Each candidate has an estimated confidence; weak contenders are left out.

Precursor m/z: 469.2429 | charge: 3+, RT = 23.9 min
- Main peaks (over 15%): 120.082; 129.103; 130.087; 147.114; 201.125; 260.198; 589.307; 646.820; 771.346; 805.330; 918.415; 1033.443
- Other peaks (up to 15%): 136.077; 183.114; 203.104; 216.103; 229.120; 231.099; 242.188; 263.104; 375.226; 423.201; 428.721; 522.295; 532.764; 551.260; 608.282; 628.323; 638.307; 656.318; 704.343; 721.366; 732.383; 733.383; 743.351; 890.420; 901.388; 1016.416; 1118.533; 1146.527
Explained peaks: 120.082 (imm(F)), 129.103 (y1-H2O), 130.087 (y1-NH3), 136.077 (imm(Y)), 147.114 (y1), 201.125 (a2), 229.120 (b2), 242.188 (y2-H2O), 260.198 (y2), 263.104 (FD internal), 375.226 (y3), 423.201 (DIH[Carbamidomethyl] internal), 522.295 (y4), 532.764 (y8^2), 551.260 (DIH[Carbamidomethyl]Q internal), 589.307 (y9^2), 638.307 (y10-NH3^2), 646.820 (y10^2), 704.343 (b6-NH3), 721.366 (b6), 1118.533 (a9), 1146.527 (b9)
Plausible peptides:
1. IDIH[Carbamidomethyl]QGYFDLK [likely]
Neutral mass: 1404.707 Da

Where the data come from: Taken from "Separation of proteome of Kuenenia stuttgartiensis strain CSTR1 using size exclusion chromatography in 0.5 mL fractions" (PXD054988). The sample was obtained from Candidatus Kuenenia stuttgartensis. The peptides result from digestion with trypsin. The measurements used Orbitrap Fusion as the mass spectrometer and HCD for fragmentation.